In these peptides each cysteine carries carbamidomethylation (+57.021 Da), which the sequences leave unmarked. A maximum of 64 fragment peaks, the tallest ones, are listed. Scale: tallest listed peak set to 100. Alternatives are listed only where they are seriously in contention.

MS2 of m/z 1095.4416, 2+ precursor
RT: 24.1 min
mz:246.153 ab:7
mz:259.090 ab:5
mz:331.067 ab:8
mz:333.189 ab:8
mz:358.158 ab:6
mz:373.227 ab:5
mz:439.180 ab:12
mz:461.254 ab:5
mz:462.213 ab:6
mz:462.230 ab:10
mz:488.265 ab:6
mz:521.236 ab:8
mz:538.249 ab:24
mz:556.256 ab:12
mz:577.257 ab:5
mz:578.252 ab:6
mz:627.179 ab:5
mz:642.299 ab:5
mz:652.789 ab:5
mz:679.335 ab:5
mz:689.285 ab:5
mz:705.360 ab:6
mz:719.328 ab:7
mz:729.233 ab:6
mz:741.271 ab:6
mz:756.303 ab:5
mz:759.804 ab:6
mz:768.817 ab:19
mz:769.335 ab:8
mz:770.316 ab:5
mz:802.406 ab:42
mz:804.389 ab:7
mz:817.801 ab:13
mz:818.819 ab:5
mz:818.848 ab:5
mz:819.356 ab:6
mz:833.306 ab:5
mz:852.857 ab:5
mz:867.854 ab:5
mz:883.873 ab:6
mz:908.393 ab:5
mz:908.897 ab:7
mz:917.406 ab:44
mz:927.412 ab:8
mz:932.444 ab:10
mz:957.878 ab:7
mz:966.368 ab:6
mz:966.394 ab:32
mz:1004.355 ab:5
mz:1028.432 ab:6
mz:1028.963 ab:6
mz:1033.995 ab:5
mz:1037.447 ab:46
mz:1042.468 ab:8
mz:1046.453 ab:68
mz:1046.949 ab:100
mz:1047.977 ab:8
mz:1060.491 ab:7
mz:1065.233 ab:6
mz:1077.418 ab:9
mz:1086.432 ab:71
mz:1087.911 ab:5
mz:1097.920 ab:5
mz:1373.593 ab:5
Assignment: EEPTVYS[+79.9663]DEEEPKDESAR 99%
Modified residues: phosphorylation on S7
Calculated monoisotopic mass: 2188.8685 Da
Precursor mass error: +0.1 ppm
Matched intensity: 65%
Observed mass: 2188.869 Da
Specificity: one end was not made by the enzyme
Order not fixed by the main ion series: P3-V5, D8-E9, A17-R18
Annotated peaks: y2 at 246.153 | b2 at 259.090 | int(YS[+79.9663]) at 331.067 | y3 at 333.189 | b4-H2O at 439.180 | y4 at 462.230 | b5-H2O at 538.249 | b5 at 556.256 | y5 at 577.257 | y11^2 at 652.789 | y6 at 705.360 | b6 at 719.328 | y13-H3PO4^2 at 768.817 | y7 at 802.406 | y13^2 at 817.801 | y16-H3PO4^2 at 917.406 | y16-NH3^2 at 957.878 | y16^2 at 966.394 | y9-H2O at 1042.468 | precursor-H3PO4^2 at 1046.453 | precursor-H3PO4^2 13C at 1046.949 | y9 at 1060.491 | precursor-H2O^2 at 1086.432 | y12-H3PO4 at 1373.593

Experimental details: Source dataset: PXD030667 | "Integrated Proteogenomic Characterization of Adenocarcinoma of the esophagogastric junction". This one is from Homo sapiens. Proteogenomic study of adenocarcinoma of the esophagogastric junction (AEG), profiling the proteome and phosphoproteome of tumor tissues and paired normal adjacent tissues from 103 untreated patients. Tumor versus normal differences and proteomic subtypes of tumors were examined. Enzyme: trypsin. The measurements were made on autoflex.